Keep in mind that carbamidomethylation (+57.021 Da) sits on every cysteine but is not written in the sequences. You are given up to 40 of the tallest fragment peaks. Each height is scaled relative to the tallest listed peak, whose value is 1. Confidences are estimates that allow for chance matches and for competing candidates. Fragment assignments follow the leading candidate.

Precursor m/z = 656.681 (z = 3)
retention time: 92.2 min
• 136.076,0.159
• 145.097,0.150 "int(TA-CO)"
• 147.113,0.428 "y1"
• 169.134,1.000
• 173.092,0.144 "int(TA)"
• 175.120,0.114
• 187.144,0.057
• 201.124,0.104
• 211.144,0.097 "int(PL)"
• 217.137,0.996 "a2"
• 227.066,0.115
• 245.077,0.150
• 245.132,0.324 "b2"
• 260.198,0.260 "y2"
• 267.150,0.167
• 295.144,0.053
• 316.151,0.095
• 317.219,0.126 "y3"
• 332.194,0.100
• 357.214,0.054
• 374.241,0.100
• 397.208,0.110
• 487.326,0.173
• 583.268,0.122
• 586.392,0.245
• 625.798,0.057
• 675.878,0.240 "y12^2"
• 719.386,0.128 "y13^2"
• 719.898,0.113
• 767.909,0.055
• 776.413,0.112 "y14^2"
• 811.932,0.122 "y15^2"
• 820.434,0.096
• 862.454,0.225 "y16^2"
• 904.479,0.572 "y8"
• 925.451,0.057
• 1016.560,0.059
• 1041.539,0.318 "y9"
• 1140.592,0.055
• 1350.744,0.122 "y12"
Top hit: IMTANSPLVHPDDFLGLK [99%]
Molecular formula: C89H142N22O26S
Explained intensity: 56%
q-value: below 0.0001
Protein match: TRAP dicarboxylate transporter, DctP subunit (Pden_4122, A1B9J2)
Residues: 154-171
Organism: Paracoccus denitrificans
Precursor neutral mass: 1967.021 Da
Residues the ladder does not order: I1-M2, P7-V9, P11-L15

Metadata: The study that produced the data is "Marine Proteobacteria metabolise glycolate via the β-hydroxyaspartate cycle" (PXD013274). Origin (species): Paracoccus denitrificans PD1222. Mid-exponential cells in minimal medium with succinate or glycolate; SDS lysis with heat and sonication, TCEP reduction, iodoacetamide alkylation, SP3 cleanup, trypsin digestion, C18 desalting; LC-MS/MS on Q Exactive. Conditions of this sample: strain: PD1222; material: cells; time: mid-exponential phase; extract: SDS lysate, tryptic peptides (SP3). The digest was prepared with trypsin. Tandem mass spectra were obtained on Q Exactive.